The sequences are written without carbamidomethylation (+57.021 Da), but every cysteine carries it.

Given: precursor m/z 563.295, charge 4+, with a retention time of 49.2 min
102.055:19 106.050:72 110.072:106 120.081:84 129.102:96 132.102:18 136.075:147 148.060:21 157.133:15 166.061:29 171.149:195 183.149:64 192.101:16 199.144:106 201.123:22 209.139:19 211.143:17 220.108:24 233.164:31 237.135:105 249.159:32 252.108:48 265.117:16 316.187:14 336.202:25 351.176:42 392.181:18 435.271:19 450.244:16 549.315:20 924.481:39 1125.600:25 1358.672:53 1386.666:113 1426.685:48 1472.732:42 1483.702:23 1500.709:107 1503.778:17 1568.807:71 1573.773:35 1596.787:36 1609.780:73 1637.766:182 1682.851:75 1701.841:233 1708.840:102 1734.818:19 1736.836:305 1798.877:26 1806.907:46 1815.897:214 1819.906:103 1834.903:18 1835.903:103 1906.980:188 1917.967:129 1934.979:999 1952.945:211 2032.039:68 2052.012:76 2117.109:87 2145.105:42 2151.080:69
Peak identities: 102.055: imm(E); 106.050: y_1; 110.072: imm(H); 136.075: imm(Y); 171.149: a_2; 183.149: int. PI-CO; 199.144: b_2; 201.123: y_2-H2O; 209.139: int. VH-CO; 211.143: int. PI; 237.135: int. VH; 252.108: int. HN; 316.187: y_3; 336.202: int. VVH; 351.176: int. VHN; 435.271: b_4; 450.244: int. VVHN; 549.315: b_5; 1701.841: y_13; 1798.877: y_14-NH3; 1806.907: b_14; 1815.897: y_14; 1906.980: a_15; 1917.967: b_15-NH3; 1934.979: b_15; 1952.945: y_15; 2032.039: b_16; 2052.012: y_16; 2117.109: a_17; 2145.105: b_17; 2151.080: y_17
Peptide: VVVHNPSRPWWERYQPIS, probability 99%
Mods: none
Elemental formula: C105H152N30O26
Calculated mass: 2249.1494 Da
Matched intensity: 63%
Bond coverage: 9 of 17
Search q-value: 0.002
Residues whose order the peaks leave open: P6-Y14

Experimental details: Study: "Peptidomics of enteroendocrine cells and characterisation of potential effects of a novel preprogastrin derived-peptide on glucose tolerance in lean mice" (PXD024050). The biological source of the sample is Mus musculus. Note that the peptides were measured with no protease digestion. The peptides were measured on Q Exactive.